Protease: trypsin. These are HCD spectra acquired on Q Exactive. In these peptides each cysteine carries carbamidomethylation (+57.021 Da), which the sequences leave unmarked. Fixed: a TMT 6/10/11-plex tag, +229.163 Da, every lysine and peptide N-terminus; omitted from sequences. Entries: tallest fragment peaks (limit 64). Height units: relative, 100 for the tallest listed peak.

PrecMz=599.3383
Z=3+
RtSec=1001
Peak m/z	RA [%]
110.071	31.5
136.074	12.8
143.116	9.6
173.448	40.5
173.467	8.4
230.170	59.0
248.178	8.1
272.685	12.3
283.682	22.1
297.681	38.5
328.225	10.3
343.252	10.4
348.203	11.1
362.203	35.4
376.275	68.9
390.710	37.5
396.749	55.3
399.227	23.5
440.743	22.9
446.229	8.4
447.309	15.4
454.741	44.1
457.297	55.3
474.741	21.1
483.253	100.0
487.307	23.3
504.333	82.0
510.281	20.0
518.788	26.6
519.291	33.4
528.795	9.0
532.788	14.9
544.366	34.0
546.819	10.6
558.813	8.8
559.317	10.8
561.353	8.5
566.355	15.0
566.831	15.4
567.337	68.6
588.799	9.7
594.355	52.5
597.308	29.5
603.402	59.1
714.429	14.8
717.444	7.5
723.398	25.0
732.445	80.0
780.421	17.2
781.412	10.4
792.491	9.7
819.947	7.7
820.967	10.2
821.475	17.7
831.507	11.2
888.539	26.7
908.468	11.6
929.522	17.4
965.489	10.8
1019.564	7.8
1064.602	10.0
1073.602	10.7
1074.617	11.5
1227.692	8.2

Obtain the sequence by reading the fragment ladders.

Precursor m/z 599.3383 at 3+ works out to 1794.993 Da neutral mass.

y fragments, read from the C-terminus, starting with one water and one proton (19.018):
y1 376.275: +357.257 = K(+229.16)
y2 504.333: +128.058 = Q
y3 603.402: +99.069 = V
y4 732.445: +129.043 = E
y5 831.507: +99.062 = V
y6 888.539: +57.032 = G
Last y ion to whole peptide (MH+): 907.46 = residues left unassigned

The b ladder begins at 1.007 (a proton) and is read from the N-terminus:
b1 343.252: +342.245 = L/I with the terminal +229.16
b2 457.297: +114.045 = N
b3 594.355: +137.058 = H
b4 723.398: +129.043 = E
b5 780.421: +57.023 = G
b6 908.468: +128.047 = Q
b7 965.489: +57.021 = G

The peptide in the match is LNHEGQGVEVQK, at 1794.999 Da by calculation. Caveat: nothing in these steps tells L from I.

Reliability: almost certain, 99%
Ions assigned: {"376.275": "y1", "504.333": "y2", "603.402": "y3", "732.445": "y4", "831.507": "y5", "888.539": "y6", "343.252": "b1", "457.297": "b2", "594.355": "b3", "297.681": "b3^2", "723.398": "b4", "362.203": "b4^2", "780.421": "b5", "390.710": "b5^2", "908.468": "b6", "454.741": "b6^2", "965.489": "b7", "483.253": "b7^2", "532.788": "b8^2", "597.308": "b9^2", "487.307": "y2-17", "714.429": "y4-18", "528.795": "y8-17^2", "446.229": "b6-17^2", "474.741": "b7-17^2", "588.799": "b9-17^2", "566.355": "a3", "110.071": "immonium H", "230.170": "whole tag"}